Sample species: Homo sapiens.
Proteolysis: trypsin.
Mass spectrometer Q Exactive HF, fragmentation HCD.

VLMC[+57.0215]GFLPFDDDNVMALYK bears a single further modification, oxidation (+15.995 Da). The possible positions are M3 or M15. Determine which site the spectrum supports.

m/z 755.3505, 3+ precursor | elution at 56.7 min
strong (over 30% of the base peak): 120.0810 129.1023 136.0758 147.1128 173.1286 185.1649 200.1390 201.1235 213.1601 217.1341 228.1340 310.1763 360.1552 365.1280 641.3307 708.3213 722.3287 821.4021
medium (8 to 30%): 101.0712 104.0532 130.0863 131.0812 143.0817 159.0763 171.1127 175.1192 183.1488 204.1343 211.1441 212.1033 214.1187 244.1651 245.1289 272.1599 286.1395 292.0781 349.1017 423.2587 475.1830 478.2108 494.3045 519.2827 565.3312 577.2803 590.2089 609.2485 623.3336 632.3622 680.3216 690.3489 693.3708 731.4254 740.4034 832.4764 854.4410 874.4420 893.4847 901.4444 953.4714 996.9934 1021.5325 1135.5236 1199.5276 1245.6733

VLMC[+57.0215]GFLPFDDDNVM[+15.9949]ALYK, with M15 as the site. A fit to y5 at 641.3307, b6 at 708.3213 and y12(2+) at 722.3287 is obtained with M15 and not with M3.

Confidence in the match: 99%
Interpreted peaks:
y1: 147.1128
y2: 310.1763
y3: 423.2587
y4: 494.3045
y5: 641.3307
y6: 740.4034
y7: 854.4410
y10: 1199.5276
y12(2+): 722.3287
b2: 213.1601
b6: 708.3213
b7: 821.4021
y1-18: 129.1023
y1-17: 130.0863
y10-64: 1135.5236
a2: 185.1649
a6: 680.3216
int. MC[+57.0215]G: 349.1017
int. PFD: 360.1552
int. C[+57.0215]GF: 365.1280
int. PFDD: 475.1830
int. C[+57.0215]GFL: 478.2108
int. PFDDD: 590.2089
Imm-M: 104.0532
Imm-F: 120.0810
Imm-Y: 136.0758